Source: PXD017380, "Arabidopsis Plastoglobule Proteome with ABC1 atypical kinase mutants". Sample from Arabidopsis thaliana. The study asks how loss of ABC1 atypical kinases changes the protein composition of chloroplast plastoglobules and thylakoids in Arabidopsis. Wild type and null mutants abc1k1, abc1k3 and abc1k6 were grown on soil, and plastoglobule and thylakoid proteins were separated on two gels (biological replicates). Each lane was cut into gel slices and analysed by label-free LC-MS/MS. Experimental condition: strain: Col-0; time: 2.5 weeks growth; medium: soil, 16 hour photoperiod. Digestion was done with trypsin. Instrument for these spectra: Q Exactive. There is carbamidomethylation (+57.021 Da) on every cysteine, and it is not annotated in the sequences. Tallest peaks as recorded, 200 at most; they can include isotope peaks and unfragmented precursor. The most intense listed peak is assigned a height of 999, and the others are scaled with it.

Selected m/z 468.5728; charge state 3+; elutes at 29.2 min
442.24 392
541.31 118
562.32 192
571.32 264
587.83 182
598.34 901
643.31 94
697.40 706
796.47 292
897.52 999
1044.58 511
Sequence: DM(+15.99)PFTVVGVHSAK (confidence 99%)
PTMs: oxidation on M2
Elemental formula: C62H98N16O19S
Intensity explained: 96%
Neutral mass: 1402.697 Da
Order not shown by the fragments: D1-M2, H10-K13
Peak assignments: 897.52 (y(9)), 598.34 (y(6)), 697.40 (y(7)), 1044.58 (y(10)), 442.24 (y(4)), 796.47 (y(8)), 571.32 (y(11)++), 562.32 (y(11)-H2O++), 541.31 (y(5)), 643.31 (b(6)-CH4SO)